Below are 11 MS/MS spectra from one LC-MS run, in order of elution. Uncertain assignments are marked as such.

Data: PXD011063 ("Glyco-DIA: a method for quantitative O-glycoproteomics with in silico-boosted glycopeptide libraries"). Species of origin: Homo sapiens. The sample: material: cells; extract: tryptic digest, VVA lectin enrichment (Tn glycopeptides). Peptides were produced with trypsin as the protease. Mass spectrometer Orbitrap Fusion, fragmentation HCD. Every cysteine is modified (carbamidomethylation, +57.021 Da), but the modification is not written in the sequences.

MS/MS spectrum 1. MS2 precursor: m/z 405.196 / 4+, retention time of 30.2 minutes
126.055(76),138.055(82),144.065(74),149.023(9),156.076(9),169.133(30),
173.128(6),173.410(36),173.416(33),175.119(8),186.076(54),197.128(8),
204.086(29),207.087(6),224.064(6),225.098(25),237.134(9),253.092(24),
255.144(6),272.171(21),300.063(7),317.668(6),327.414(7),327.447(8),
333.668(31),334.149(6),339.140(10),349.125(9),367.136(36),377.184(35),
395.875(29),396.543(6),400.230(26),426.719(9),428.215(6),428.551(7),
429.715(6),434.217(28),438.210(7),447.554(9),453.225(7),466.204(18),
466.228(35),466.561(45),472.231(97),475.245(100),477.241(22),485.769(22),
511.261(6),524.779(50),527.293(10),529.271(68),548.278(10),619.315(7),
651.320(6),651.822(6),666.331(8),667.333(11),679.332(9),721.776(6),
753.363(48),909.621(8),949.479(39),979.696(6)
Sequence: GGDHVPVS(+203.08)HEQPR (90%)
Mods: O-linked sugar of composition HexNAc1 on S8
Elemental formula: C67H104N22O25
Theoretical neutral mass: 1616.7543 Da
Share of listed intensity explained: 71%
Protein match: Solute carrier family 38 member 10 (SLC38A10, Q9HBR0)
Location: 990-1002
Species: Homo sapiens
Ion assignments:
138.055 HexNAc fragment
144.065 HexNAc fragment
169.133 internal-VP-28
175.119 y1
186.076 HexNAc-H2O
197.128 internal-VP
204.086 HexNAc
207.087 internal-SH-18
225.098 internal-SH
237.134 internal-HV
253.092 internal-DH
255.144 y2-17
272.171 y2
333.668 y5^2
339.140 a4
349.125 b4-18
367.136 b4
377.184 y6^2
395.875 y10^3
400.230 y3
426.719 y7^2
434.217 y11^3
438.210 a5
453.225 y12^3
466.204 b5
472.231 Y0^3
475.245 y8^2
511.261 y4-18
524.779 y9^2
529.271 y4
666.331 y5
679.332 y12^2
753.363 y6
949.479 y8

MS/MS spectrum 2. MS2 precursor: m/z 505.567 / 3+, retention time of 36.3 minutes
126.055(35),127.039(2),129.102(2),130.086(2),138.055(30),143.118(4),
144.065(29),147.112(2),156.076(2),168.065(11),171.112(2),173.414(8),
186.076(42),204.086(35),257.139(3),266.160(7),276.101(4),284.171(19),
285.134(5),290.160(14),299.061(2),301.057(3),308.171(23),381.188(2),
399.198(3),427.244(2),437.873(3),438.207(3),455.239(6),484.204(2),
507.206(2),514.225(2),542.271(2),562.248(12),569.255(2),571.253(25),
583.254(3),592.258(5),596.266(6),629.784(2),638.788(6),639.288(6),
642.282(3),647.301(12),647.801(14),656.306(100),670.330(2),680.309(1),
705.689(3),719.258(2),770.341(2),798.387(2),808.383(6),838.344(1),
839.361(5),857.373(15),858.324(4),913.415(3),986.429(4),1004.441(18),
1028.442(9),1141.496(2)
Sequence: GIHFS(+203.08)QQDDHK (90%)
Mods: O-linked sugar of composition HexNAc1 on S5
Elemental formula: C64H95N19O24
Theoretical neutral mass: 1513.6797 Da
Share of listed intensity explained: 78%
Protein match: LysM and putative peptidoglycan-binding domain-containing protein 3 (LYSMD3, Q7Z3D4)
Location: 281-291
Species: Homo sapiens
Ion assignments:
129.102 y1-18
130.086 y1-17
138.055 HexNAc fragment
143.118 a2
144.065 HexNAc fragment
147.112 y1
168.065 HexNAc-2H2O
171.112 b2
186.076 HexNAc-H2O
204.086 HexNAc
257.139 internal-HF-28
266.160 y2-18
284.171 y2
285.134 internal-HF
290.160 b3-18
308.171 b3
381.188 y3-18
399.198 y3
427.244 a4
437.873 Y0^3
438.207 Y0^3+i
455.239 b4
514.225 y4
542.271 b5
562.248 y9-18^2
571.253 y9^2
583.254 b10^2
642.282 y5
656.306 Y0^2
670.330 b6
770.341 y6
798.387 b7
839.361 y7-18
857.373 y7
913.415 b8
986.429 y8-18
1004.441 y8
1028.442 b9
1141.496 y9

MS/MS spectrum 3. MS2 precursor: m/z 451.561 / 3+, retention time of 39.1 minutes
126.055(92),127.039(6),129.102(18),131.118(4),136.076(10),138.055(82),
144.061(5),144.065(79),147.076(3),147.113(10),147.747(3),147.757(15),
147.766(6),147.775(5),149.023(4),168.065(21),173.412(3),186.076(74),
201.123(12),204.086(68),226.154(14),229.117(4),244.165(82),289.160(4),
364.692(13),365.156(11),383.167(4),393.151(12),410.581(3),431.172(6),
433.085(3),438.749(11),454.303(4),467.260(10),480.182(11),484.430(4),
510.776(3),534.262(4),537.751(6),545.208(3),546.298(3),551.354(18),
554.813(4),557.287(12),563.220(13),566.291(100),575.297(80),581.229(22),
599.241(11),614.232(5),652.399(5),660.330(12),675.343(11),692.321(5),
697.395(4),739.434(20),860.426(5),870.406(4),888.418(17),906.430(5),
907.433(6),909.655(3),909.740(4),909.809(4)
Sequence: ESGHSTPPLPK + O-linked sugar of composition HexNAc1 (+203.079 Da) (site open) (90%)
Ion assignments:
129.102 y1-18
138.055 HexNAc fragment
144.065 HexNAc fragment
147.113 y1
168.065 HexNAc-2H2O
186.076 HexNAc-H2O
204.086 HexNAc
226.154 y2-18
244.165 y2
383.167 internal-GHST
393.151 b4-18
438.749 y8^2
454.303 y4
467.260 y9^2
480.182 b5-18
510.776 y10^2
551.354 y5
575.297 Y0^2
581.229 b6-18
599.241 b6
652.399 y6
739.434 y7
888.418 b9-18
906.430 b9
907.433 b9+i

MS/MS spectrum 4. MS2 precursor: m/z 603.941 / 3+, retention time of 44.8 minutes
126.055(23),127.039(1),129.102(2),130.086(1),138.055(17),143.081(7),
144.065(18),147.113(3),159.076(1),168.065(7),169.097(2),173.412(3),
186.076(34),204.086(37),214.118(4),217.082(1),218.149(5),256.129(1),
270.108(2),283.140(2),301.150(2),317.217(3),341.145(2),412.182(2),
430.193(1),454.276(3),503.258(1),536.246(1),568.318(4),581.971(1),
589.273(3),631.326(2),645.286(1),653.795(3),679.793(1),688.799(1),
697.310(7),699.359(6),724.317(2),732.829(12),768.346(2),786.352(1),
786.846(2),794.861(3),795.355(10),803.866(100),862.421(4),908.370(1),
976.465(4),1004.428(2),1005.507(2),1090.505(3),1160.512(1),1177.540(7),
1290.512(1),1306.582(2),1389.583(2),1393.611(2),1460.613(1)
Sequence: AAASESNNYMNHVAK and O-linked sugar of composition HexNAc1 (+203.079 Da), position not fixed by the fragments (90%)
Ion assignments:
129.102 y1-18
130.086 y1-17
138.055 HexNAc fragment
143.081 b2
144.065 HexNAc fragment
147.113 y1
159.076 internal-AS
168.065 HexNAc-2H2O
186.076 HexNAc-H2O
204.086 HexNAc
214.118 b3
217.082 internal-SE
218.149 y2
283.140 b4-18
301.150 b4
317.217 y3
412.182 b5-18
430.193 b5
454.276 y4
536.246 Y0^3
568.318 y5
589.273 y10^2
645.286 y11-17^2
653.795 y11^2
688.799 y12-17^2
697.310 y12^2
699.359 y6
724.317 y13-17^2
732.829 y13^2
768.346 y14^2
803.866 Y0^2
862.421 y7
908.370 b9
976.465 y8
1090.505 y9
1160.512 y10-17
1177.540 y10
1290.512 b12
1306.582 y11
1389.583 b13
1393.611 y12
1460.613 b14

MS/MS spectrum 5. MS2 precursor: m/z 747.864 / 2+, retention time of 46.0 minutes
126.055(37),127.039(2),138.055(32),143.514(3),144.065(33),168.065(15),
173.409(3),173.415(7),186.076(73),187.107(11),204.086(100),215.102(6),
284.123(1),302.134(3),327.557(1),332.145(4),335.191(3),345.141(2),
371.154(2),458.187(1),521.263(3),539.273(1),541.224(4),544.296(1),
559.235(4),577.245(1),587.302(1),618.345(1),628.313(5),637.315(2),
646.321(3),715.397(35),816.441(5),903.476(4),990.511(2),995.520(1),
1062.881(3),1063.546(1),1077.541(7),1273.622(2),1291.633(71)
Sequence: DVSSSTPPSVTSK and O-linked sugar of composition HexNAc1 (+203.079 Da), position not fixed by the fragments (90%)
Ion assignments:
138.055 HexNAc fragment
144.065 HexNAc fragment
168.065 HexNAc-2H2O
186.076 HexNAc-H2O
187.107 a2
204.086 HexNAc
215.102 b2
284.123 b3-18
302.134 b3
335.191 y3
371.154 b4-18
458.187 b5-18
539.273 y11^2
559.235 b6-18
577.245 b6
618.345 y6
646.321 Y0^2
715.397 y7
816.441 y8
903.476 y9
990.511 y10
1077.541 y11
1291.633 Y0

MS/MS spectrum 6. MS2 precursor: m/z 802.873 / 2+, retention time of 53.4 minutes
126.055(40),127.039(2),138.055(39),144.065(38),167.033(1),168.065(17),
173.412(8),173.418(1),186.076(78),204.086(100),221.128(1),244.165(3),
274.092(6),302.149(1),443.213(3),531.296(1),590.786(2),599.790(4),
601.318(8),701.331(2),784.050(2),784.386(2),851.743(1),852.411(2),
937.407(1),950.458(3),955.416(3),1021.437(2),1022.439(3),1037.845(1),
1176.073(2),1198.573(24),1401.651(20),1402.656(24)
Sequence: unknown

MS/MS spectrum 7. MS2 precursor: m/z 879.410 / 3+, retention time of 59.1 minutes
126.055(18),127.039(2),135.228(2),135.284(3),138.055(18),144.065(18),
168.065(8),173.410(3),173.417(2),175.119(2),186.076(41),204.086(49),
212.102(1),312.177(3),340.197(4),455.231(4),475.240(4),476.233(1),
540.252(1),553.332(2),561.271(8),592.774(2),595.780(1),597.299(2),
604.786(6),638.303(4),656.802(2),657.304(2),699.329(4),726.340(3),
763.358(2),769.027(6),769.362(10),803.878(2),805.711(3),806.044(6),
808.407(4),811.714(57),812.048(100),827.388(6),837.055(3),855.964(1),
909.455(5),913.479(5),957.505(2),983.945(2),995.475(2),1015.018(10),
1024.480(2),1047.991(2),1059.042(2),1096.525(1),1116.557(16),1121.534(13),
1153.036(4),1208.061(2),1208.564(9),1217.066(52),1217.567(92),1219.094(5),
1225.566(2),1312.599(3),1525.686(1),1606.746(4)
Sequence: GAPNKEETPATESPDTGLYYHR with O-linked sugar of composition HexNAc1 (+203.079 Da); the site is not settled (90%)
Ion assignments:
138.055 HexNAc fragment
144.065 HexNAc fragment
168.065 HexNAc-2H2O
175.119 y1
186.076 HexNAc-H2O
204.086 HexNAc
212.102 internal-PN
312.177 y2
340.197 internal-PNK
455.231 y7^2
475.240 y3
540.252 b11-17^2
561.271 y9^2
595.780 y10-18^2
597.299 b6
604.786 y10^2
638.303 y4
656.802 b13^2
657.304 b13^2+i
699.329 internal-PNKEET
726.340 b7
769.027 y20^3
769.362 y20^3+i
803.878 y14^2
808.407 y6
811.714 Y0^3
812.048 Y0^3+i
827.388 b8
909.455 y7
995.475 b10
1024.480 y8
1096.525 b11
1121.534 y9
1153.036 y20^2
1208.564 y10
1217.066 Y0^2
1217.567 Y0^2+i
1225.566 b12
1312.599 b13
1606.746 y14

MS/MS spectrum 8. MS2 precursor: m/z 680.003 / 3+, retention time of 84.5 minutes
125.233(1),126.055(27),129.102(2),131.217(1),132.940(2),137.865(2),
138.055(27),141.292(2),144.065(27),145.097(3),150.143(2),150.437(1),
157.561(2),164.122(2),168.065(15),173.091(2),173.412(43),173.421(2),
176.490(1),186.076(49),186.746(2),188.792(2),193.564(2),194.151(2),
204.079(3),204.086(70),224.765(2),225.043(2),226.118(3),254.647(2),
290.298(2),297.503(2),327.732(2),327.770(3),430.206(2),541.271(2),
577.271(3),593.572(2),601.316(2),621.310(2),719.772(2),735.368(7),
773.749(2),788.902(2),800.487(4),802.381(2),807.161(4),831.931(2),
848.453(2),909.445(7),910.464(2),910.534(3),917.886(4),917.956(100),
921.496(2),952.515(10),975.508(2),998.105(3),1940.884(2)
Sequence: unassigned

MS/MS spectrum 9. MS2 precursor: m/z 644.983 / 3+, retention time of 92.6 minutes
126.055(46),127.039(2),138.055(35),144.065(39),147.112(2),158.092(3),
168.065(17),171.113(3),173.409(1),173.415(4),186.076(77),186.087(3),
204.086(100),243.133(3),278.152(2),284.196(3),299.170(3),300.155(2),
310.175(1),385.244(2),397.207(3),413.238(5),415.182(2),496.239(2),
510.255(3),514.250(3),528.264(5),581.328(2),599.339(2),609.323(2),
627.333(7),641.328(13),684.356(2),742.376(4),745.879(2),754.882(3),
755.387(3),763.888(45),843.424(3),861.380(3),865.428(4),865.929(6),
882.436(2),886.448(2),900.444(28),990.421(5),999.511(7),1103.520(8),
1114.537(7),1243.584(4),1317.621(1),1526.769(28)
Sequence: LGLEDVGTTPFSYK plus O-linked sugar of composition HexNAc2 (+406.159 Da), site not determined (90%)
Ion assignments:
138.055 HexNAc fragment
144.065 HexNAc fragment
147.112 y1
168.065 HexNAc-2H2O
171.113 b2
186.076 HexNAc-H2O
204.086 HexNAc
243.133 internal-LE
284.196 b3
300.155 internal-GLE
310.175 y2
385.244 a4
397.207 y3
413.238 b4
415.182 internal-GLED
510.255 b5-18
528.264 b5
599.339 a6
609.323 b6-18
627.333 b6
641.328 y5
684.356 b7
742.376 y6
763.888 Y0^2
843.424 y7
865.428 Y1^2
865.929 Y1^2+i
882.436 y8-18
886.448 b9
900.444 y8
999.511 y9
1114.537 y10
1243.584 y11
1526.769 Y0

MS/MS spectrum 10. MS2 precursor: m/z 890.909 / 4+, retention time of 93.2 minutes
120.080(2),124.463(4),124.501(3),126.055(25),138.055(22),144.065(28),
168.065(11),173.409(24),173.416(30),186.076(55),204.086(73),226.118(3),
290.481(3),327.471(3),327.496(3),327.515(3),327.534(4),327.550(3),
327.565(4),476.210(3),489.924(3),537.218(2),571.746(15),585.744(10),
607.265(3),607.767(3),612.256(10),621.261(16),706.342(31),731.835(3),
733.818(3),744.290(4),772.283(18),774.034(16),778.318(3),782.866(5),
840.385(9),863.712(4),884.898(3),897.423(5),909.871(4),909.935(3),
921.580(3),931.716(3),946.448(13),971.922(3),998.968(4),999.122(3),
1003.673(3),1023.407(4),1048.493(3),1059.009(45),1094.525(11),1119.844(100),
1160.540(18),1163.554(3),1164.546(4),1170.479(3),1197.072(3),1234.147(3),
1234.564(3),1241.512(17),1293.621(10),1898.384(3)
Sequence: unidentified

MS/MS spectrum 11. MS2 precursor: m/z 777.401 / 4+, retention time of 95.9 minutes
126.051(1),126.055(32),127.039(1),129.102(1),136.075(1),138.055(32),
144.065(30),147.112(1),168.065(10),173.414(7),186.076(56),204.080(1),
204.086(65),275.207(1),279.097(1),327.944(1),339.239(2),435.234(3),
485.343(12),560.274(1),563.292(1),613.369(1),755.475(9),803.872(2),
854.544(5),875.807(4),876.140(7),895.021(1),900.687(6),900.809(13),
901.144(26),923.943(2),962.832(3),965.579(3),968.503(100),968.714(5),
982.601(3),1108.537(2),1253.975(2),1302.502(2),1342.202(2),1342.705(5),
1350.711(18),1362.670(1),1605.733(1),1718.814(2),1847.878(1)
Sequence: not identified